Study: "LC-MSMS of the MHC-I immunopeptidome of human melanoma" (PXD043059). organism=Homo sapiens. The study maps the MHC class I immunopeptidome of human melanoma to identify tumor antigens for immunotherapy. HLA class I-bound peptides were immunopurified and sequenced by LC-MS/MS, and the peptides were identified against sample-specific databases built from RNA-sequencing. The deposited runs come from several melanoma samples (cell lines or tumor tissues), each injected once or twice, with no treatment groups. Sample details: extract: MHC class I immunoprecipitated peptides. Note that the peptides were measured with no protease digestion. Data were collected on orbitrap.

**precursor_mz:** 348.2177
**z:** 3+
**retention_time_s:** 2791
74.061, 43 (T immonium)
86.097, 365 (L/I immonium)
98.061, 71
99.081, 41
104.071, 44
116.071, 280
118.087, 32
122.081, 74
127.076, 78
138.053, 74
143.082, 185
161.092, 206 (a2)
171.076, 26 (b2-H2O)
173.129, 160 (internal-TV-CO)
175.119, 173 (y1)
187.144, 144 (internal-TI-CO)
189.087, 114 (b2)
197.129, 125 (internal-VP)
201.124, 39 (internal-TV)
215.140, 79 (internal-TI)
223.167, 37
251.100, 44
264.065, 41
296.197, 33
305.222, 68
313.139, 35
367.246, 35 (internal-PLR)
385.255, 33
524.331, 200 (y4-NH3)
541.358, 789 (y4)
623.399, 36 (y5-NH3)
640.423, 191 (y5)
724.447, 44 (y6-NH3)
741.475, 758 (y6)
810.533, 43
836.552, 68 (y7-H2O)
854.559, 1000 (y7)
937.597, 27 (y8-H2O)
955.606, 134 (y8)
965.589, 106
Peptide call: STITVPLRR [high, 99%]
Modifications: none
Monoisotopic mass: 1041.6295 Da
Error: +1.7 ppm
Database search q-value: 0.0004
Protein: E3 ubiquitin-protein ligase RNF6 (RNF6, Q9Y252)
Location: 458-466
Neutral mass: 1041.631 Da
Order not fixed by the main ion series: P6-R8